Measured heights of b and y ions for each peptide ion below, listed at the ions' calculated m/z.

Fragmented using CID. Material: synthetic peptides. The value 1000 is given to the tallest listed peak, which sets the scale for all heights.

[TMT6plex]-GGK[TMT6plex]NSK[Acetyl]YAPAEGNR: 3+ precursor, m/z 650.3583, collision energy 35
618.361/1000 "b7++"
802.446/730 "b11++"
536.829/690 "b6++"
643.316/490 "y6"
887.978/360 "b13++"
346.183/310 "y3"
653.880/310 "b8++"
737.925/290 "b10++"
877.416/270 "y8"
714.353/260 "y7"
451.777/100 "b5++"
624.802/90 "y11++"
546.263/60 "y5"
830.957/60 "b12++"
831.942/60 "y13++"
1306.752/60 "b8"
408.261/50 "b4++"
702.406/50 "b9++"
803.431/50 "y12++"
351.239/40 "b3++"
475.226/40 "y4"
1047.522/40 "y9"
1134.554/40 "y10"
1235.715/40 "b7"
815.514/30 "b4"
1072.651/30 "b6"
524.265/20 "y9++"
567.781/20 "y10++"
701.471/20 "b3"
902.546/20 "b5"
1248.597/20 "y11"
287.192/10 "b1"
322.162/10 "y6++"

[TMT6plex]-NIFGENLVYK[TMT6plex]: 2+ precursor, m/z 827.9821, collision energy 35
539.339/1000 "y2"
1198.667/740 "y8"
1116.625/660 "b8"
1051.599/600 "y7"
1017.557/580 "b7"
638.407/480 "y3"
457.297/470 "b2"
344.213/450 "b1"
904.473/450 "b6"
865.534/420 "y5"
790.430/410 "b5"
604.366/370 "b3"
376.276/360 "y1"
1279.688/240 "b9"
1311.751/230 "y9"
751.492/210 "y4"
661.387/160 "b4"
994.577/160 "y6"

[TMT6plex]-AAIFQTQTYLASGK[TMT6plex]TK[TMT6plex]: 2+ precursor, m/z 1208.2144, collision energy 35
978.635/1000 "y5"
1366.757/947 "b10"
1426.867/895 "y9"
1437.794/895 "b11"
1049.672/842 "y6"
1162.756/842 "y7"
1090.609/790 "b8"
1931.100/790 "y13"
989.562/737 "b7"
891.603/684 "y4"
1655.973/684 "y11"
760.456/579 "b5"
1325.819/579 "y8"
485.328/474 "b3"
1554.926/474 "y10"
632.397/368 "b4"
861.503/368 "b6"
1058.114/368 "y15++"
1253.673/368 "b9"
1784.032/368 "y12"
1020.580/316 "b15++"
1022.596/316 "y14++"
372.244/263 "b2"
376.276/263 "y1"
828.490/263 "y11++"
966.054/263 "y13++"
477.323/211 "y2"
834.581/211 "y3"
970.056/211 "b14++"
1524.826/211 "b12"
892.520/158 "y12++"
1939.105/158 "b14"
663.413/105 "y8++"
777.966/105 "y10++"
1581.847/53 "b13"

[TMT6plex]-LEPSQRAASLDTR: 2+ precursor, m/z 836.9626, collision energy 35
1397.759/1000 "b11"
276.167/380 "y2"
601.318/260 "y11++"
472.297/170 "b2"
1201.628/120 "y11"
699.383/100 "b11++"
343.254/70 "b1"
749.907/70 "b12++"
733.384/50 "y7"
784.440/50 "b5"
1330.671/50 "y12"
1498.806/40 "b12"
641.869/30 "b10++"
662.347/30 "y6"
940.541/30 "b6"
1011.578/30 "b7"
470.774/20 "b6++"
504.278/20 "y4"
591.310/20 "y5"
656.382/20 "b4"
1282.732/20 "b10"
665.839/10 "y12++"
1017.544/10 "y9"
1104.576/10 "y10"
1169.648/10 "b9"

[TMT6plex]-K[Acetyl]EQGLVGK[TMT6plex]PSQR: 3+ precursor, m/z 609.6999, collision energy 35
670.919/1000 "b8++"
827.482/670 "b5"
714.398/530 "b4"
826.990/460 "b11++"
487.262/390 "y4"
529.318/320 "b2"
649.891/270 "y10++"
585.861/210 "y9++"
400.276/200 "b1"
500.809/200 "y7++"
657.377/190 "b3"
451.274/150 "y6++"
901.542/140 "y6"
357.703/110 "b4++"
762.961/110 "b10++"
926.551/110 "b6"
1000.610/110 "y7"
422.764/70 "y5++"
844.520/60 "y5"
557.351/50 "y8++"
329.192/40 "b3++"
492.290/40 "b7++"
983.572/40 "b7"
414.245/30 "b5++"
719.445/30 "b9++"
175.119/20 "y1"
265.163/20 "b2++"
303.178/20 "y2"
390.210/20 "y3"
463.779/20 "b6++"
1170.716/20 "y9"

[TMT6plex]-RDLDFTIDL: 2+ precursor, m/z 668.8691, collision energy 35
603.322/1000 "b8++"
545.808/120 "b7++"
365.208/100 "b4++"
729.409/90 "b4"
489.266/60 "b6++"
501.298/50 "b2"
608.329/30 "y5"
438.742/20 "b5++"
977.525/20 "b6"
1090.609/20 "b7"
247.129/10 "y2"
614.382/10 "b3"

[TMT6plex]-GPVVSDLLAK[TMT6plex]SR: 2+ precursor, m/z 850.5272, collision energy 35
784.440/1000 "b6"
916.614/990 "y6"
719.955/710 "b10++"
1118.673/360 "y8"
582.381/190 "b4"
707.435/190 "y11++"
483.313/180 "b3"
1413.863/160 "y11"
763.471/150 "b11++"
1217.741/140 "y9"
690.446/110 "y4"
1010.608/100 "b8"
803.530/90 "y5"
897.524/90 "b7"
1031.641/90 "y7"
1525.935/90 "b11"
287.192/80 "b1"
619.409/60 "y3"
669.413/60 "b5"
1081.646/60 "b9"
458.811/40 "y6++"
1438.903/30 "b10"
384.244/20 "b2"
559.840/20 "y8++"
1316.810/20 "y10"
609.374/10 "y9++"

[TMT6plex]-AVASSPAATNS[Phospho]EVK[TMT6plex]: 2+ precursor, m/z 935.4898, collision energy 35
645.377/1000 "b5"
376.276/890 "y1"
884.504/890 "b8"
558.345/590 "b4"
604.387/520 "y3"
400.276/460 "b2"
1225.603/420 "y9"
471.313/410 "b3"
1128.550/410 "y8"
813.467/340 "b7"
475.344/320 "y2"
301.207/270 "b1"
986.476/260 "y6"
771.385/250 "y4"
1494.704/240 "b13"
985.552/220 "b9"
742.430/200 "b6"
1057.513/200 "y7"
1399.667/190 "y11"
785.390/170 "y13++"
1470.704/160 "y12"
1099.594/140 "b10"
735.856/130 "y12++"
564.779/120 "y8++"
700.337/100 "y11++"
1312.635/100 "y10"
656.821/90 "y10++"
1266.593/90 "b11"
1569.772/90 "y13"
613.305/60 "y9++"
529.260/50 "y7++"
1395.635/40 "b12"